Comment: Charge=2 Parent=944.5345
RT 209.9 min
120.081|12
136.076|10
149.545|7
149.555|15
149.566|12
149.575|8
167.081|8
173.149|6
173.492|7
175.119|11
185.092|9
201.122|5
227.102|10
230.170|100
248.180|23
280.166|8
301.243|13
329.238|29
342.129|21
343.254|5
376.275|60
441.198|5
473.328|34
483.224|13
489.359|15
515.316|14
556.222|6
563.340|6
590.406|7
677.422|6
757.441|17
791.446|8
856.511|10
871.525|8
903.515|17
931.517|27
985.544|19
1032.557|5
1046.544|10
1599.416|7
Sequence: [+229.1629]-VWLEVEPEGMLK[+229.1629] - 99%
Error: -2.0 ppm | Explained intensity: 47% | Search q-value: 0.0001 | Order not fixed by the main ion series: L3-E4, P7-E8, G9-M10
Explained peaks: tag ion (230.170), y1 (376.275), b1 (329.238), b4 (757.441), y6 (903.515), y2 (489.359), b2 (515.316), a1 (301.243), b5 (856.511), y4 (677.422), y7 (1032.557)

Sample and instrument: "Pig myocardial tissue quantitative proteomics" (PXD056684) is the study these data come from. Source organism: Sus scrofa domesticus. The sample: strain: Large White; material: myocardial tissue. Enzymatic digestion was performed using trypsin. Recorded with HCD fragmentation (instrument: Orbitrap Fusion).